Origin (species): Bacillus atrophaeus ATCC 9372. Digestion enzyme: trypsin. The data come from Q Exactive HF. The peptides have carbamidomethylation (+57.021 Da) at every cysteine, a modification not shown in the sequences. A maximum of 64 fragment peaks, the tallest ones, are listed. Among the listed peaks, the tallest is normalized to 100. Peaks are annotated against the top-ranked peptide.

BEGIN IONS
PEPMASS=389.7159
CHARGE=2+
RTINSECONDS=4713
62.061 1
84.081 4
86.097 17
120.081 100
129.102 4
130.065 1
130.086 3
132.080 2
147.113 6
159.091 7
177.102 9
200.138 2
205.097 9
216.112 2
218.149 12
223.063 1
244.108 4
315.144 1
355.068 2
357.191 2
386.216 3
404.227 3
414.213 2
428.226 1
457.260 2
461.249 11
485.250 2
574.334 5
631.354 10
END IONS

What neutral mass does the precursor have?
777.417 Da, obtained as 2 × (m/z − 1.00728).

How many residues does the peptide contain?
7 residues in total.

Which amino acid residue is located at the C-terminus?
The residue is lysine (K).

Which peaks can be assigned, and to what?
* 84.081 = imm(K-NH3)
* 86.097 = imm(L/I)
* 120.081 = imm(F)
* 129.102 = y1-H2O
* 130.086 = y1-NH3
* 147.113 = y1
* 159.091 = imm(W)
* 177.102 = a2
* 200.138 = y2-H2O
* 205.097 = b2
* 216.112 = internal GW-CO
* 218.149 = y2
* 244.108 = internal GW
* 315.144 = internal GWA
* 357.191 = b4-H2O
* 386.216 = y3-H2O
* 404.227 = y3
* 414.213 = internal GLGW
* 428.226 = internal LGWA
* 461.249 = y4
* 574.334 = y5
* 631.354 = y6

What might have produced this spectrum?
FGLGWAK, probability 99%

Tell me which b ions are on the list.
b2.

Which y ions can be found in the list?
y1, y2, y3, y4, y5 and y6.

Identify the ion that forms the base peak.
m/z 120.081 is identified as imm(F), representing the immonium ion of phenylalanine.